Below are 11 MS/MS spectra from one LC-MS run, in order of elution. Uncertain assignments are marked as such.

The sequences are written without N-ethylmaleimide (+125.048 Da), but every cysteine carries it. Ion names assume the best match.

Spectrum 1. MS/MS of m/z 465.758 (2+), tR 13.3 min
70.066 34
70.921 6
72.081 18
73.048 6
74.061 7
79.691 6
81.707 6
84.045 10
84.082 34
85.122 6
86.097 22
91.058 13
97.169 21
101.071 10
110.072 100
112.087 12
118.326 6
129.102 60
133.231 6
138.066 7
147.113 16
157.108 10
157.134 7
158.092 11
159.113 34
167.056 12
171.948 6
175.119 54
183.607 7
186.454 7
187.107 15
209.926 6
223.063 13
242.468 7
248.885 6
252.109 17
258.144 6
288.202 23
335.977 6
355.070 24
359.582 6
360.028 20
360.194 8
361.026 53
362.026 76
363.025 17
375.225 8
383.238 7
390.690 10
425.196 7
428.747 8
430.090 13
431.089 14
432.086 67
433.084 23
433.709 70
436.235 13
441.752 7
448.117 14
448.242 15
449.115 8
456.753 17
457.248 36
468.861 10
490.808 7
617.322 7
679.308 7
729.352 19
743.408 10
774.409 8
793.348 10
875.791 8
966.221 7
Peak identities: no assignments
Putative IDs: no confident match

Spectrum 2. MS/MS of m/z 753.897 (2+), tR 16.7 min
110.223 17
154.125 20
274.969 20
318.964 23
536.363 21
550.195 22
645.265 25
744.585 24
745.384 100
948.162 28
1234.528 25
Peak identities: no assignments
Putative IDs: unidentified

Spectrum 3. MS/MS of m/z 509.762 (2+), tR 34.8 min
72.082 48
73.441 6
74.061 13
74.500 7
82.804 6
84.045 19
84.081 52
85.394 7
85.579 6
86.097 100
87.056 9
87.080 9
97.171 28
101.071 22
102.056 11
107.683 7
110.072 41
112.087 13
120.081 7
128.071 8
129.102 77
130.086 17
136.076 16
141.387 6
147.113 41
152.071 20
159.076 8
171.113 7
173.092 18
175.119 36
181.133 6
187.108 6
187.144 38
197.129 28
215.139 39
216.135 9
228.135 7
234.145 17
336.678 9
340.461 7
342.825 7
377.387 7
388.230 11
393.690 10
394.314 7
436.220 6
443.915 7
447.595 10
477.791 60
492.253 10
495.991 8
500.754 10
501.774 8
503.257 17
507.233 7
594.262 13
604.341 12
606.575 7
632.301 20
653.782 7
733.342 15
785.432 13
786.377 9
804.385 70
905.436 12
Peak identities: y1 at 175.119, y6 at 804.385, y7 at 905.436, b2 at 215.139, y6-H2O at 786.377, y6-H2O 2+ at 393.690, b2-H2O at 197.129, a2 at 187.144, prec-H2O 2+ at 500.754, Imm-T at 74.061, Imm-E-H2O at 84.045, Imm-K-NH3 at 84.081, Imm-L/I at 86.097, Imm-N at 87.056, Imm-E at 102.056, Imm-R-NH3 at 112.087
Putative IDs:
* LTEEEKNR - 0.25

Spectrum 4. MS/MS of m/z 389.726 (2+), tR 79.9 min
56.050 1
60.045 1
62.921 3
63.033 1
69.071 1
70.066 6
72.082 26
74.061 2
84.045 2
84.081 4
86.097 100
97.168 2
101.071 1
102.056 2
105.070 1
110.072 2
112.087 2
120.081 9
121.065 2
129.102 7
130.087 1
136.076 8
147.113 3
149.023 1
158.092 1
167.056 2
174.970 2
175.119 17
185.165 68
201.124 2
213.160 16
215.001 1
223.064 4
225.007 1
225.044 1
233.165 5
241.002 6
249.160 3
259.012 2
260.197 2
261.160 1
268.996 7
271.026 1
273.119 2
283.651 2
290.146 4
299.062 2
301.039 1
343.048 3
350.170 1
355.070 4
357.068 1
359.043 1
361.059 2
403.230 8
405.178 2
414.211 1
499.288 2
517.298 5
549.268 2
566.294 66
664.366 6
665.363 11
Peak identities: no assignments
Putative IDs: no reliable match

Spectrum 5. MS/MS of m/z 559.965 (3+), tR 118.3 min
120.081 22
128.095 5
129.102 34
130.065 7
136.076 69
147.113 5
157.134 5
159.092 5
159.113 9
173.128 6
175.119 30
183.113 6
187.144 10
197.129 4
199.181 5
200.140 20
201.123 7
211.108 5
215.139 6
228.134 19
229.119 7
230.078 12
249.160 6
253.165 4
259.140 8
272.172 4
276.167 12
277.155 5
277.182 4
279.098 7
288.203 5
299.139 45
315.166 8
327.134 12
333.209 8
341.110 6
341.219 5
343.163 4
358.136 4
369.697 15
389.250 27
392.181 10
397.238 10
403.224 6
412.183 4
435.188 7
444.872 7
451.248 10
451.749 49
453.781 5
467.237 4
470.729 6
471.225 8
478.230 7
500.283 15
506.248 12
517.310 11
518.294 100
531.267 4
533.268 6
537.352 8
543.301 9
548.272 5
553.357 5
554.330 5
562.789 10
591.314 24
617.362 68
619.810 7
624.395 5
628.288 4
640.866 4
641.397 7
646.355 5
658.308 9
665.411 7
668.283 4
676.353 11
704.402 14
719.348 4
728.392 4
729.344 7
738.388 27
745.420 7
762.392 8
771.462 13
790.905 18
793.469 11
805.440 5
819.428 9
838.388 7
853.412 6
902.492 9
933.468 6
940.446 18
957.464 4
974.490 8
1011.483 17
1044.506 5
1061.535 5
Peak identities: y1 at 175.119, y2 at 276.167, y5 at 617.362, y6 at 745.420, b9 at 933.468, b10 at 1061.535, y2-NH3 at 259.140, y6-NH3 at 728.392, b10-NH3 at 1044.506
Putative IDs:
* SSVTVMSQIQELVTR - 0.35
Likely interfering peptide: YYLNLASDPEHTVR, charge 3, m/z 559.95; its peaks: b2 at 327.134, y6 at 738.388, y7 at 853.412, b8 at 940.446, y9 at 1011.483

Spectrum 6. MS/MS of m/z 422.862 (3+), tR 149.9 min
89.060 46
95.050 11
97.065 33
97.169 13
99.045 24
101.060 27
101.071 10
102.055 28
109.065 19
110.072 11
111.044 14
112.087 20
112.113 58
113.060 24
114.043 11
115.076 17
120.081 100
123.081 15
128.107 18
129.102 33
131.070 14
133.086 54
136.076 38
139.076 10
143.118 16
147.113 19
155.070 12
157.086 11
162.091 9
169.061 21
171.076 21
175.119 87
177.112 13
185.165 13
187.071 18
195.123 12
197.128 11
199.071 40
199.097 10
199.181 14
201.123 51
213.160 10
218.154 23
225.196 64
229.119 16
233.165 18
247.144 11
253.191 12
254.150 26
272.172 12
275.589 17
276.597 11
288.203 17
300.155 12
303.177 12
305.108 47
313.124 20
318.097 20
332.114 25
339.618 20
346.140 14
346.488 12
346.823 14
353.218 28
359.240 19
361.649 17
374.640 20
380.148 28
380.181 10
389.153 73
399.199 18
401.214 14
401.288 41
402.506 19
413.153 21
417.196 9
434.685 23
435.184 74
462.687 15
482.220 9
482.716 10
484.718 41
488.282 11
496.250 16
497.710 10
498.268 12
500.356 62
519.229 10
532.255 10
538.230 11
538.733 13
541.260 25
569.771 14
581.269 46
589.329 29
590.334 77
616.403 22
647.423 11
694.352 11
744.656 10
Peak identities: no assignments
Putative IDs: no peptide assigned

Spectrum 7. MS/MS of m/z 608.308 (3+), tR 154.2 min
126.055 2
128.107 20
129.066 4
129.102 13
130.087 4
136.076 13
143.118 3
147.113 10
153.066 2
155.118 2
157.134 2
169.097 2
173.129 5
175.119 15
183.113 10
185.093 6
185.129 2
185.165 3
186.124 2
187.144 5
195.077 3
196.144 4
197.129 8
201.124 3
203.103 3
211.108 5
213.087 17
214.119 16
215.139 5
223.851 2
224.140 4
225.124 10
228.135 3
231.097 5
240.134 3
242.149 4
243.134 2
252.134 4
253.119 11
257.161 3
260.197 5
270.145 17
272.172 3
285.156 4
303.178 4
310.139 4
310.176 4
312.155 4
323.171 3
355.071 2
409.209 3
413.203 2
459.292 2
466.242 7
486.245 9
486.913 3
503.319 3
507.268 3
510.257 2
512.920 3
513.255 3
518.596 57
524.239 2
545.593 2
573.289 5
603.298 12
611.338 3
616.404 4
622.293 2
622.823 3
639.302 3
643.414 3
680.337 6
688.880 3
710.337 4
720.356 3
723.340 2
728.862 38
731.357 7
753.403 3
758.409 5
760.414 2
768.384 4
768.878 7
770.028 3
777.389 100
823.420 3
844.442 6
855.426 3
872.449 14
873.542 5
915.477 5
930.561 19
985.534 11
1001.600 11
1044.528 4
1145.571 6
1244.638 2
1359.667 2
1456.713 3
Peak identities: no assignments
Putative IDs: unidentified

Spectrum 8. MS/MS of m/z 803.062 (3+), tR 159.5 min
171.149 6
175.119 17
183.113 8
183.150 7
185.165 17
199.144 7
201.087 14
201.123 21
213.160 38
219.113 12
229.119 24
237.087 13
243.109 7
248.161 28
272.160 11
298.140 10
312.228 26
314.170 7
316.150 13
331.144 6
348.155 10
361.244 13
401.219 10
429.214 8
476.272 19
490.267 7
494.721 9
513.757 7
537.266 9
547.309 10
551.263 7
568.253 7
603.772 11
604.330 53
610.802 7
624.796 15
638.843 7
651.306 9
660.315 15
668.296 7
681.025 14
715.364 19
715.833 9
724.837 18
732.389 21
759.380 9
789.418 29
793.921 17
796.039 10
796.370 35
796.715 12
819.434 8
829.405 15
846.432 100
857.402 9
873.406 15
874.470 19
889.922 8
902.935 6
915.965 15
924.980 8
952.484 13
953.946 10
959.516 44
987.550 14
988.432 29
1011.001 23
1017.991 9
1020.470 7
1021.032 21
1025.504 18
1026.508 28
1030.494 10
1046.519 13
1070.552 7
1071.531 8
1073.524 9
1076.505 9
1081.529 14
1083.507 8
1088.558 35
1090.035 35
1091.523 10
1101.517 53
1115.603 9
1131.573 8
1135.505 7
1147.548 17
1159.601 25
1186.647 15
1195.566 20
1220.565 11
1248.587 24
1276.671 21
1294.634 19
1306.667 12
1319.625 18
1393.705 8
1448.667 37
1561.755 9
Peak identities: y2 at 248.161, y3 at 361.244, y4 at 476.272, y5 at 547.309, y6 at 604.330, y7 at 732.389, y8 at 846.432, y9 at 959.516, b2 at 229.119, b3 at 316.150, b10 at 988.432, b10 2+ at 494.721, b11 at 1101.517, b11 2+ at 551.263, b12 at 1248.587, b12 2+ at 624.796, b13 at 1319.625, b13 2+ at 660.315, y7-NH3 at 715.364, y8-NH3 at 829.405, y10-NH3 at 1070.552, y17-NH3 2+ at 915.965, b3-H2O at 298.140, b11-H2O at 1083.507, b13-H2O 2+ at 651.306, b14-NH3 2+ at 715.833, a2 at 201.123, a11 at 1073.524, internal-SAL at 272.160
Putative IDs:
* LDSAGDDRSALFAQINQGADITK isolated at M+1 - 0.90
Explained intensity: 39%

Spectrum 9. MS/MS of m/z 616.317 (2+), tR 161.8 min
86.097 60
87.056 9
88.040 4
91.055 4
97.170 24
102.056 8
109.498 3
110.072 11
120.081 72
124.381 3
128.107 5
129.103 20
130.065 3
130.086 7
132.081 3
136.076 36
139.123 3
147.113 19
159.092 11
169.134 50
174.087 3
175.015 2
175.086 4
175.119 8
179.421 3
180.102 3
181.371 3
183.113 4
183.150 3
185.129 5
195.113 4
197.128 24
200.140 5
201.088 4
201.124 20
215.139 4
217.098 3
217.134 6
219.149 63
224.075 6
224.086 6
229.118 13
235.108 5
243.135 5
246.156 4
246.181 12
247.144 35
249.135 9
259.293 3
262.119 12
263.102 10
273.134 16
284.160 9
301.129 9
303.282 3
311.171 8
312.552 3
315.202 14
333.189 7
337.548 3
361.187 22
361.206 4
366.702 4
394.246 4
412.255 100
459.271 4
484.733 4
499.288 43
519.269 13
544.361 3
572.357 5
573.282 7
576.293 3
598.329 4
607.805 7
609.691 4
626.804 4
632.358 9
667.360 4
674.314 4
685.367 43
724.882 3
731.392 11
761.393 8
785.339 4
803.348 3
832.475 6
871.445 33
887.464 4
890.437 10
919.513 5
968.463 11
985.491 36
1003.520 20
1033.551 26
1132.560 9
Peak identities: y1 at 147.113, y3 at 315.202, y4 at 412.255, y5 at 499.288, y6 at 685.367, y7 at 871.445, y8 at 985.491, y9 at 1132.560, b2 at 247.144, b3 at 361.187, y1-H2O at 129.103, y1-NH3 at 130.086, y2-H2O at 200.140, y2-NH3 at 201.124, y4-H2O at 394.246, y6-H2O at 667.360, y8-NH3 at 968.463, y8-NH3 2+ at 484.733, b6-NH3 at 803.348, a2 at 219.149, a3 at 333.189, prec-NH3 2+ at 607.805, internal-PP at 195.113, internal-FN at 262.119, internal-NW-CO at 273.134, internal-NW at 301.129, Imm-N at 87.056, Imm-F at 120.081, Imm-W at 159.092
Putative IDs:
* VFNWWSPPAK - 0.99
Explained intensity: 54%
From protein: Pyridoxal-dependent decarboxylase domain-containing protein 1 (Dmel\CG1486, Q9VRG8)

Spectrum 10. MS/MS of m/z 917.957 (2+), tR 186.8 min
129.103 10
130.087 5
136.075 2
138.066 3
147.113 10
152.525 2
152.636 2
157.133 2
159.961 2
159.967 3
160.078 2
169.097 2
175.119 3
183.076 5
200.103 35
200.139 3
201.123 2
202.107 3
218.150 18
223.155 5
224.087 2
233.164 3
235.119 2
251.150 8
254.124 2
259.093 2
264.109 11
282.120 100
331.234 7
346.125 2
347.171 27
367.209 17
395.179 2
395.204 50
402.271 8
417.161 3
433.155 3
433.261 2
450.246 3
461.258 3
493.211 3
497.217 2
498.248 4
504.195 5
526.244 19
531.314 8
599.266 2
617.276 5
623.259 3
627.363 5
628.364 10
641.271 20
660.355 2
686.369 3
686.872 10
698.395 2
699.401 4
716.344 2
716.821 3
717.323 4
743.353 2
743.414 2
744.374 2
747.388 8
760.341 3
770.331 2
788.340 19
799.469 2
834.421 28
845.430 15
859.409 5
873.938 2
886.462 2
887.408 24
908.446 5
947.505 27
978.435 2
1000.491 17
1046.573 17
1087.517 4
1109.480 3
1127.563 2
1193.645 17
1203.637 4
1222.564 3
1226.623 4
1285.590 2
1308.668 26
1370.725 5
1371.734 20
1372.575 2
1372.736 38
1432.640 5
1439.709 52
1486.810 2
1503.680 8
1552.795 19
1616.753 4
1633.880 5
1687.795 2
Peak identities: no assignments
Putative IDs: no reliable match

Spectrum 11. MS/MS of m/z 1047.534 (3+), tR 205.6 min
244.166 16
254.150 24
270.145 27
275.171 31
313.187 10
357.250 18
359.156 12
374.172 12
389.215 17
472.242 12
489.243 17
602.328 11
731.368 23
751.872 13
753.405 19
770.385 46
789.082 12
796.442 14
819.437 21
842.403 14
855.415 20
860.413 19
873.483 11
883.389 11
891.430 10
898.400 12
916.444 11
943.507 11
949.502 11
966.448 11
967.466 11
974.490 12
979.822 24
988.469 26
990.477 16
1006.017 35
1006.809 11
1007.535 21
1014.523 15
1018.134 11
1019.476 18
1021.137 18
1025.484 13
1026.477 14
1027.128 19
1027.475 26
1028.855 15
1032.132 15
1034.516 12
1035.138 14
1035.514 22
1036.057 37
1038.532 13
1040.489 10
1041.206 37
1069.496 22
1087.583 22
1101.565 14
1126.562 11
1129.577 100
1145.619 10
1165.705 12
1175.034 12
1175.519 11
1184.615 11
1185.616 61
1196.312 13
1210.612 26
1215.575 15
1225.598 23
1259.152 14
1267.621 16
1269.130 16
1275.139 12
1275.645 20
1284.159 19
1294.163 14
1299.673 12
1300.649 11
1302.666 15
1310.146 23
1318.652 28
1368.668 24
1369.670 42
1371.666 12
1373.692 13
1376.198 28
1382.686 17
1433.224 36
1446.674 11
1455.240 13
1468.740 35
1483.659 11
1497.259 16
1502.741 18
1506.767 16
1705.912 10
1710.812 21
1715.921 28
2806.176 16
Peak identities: no assignments
Putative IDs: unknown

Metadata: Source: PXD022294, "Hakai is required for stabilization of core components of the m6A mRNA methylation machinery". This sample is of Drosophila melanogaster origin. The sample: strain: S2R+; material: cells; genotype: control knockdown (lacZ dsRNA). The protease used was trypsin. Fragment spectra were generated by HCD and measured on Q Exactive Plus.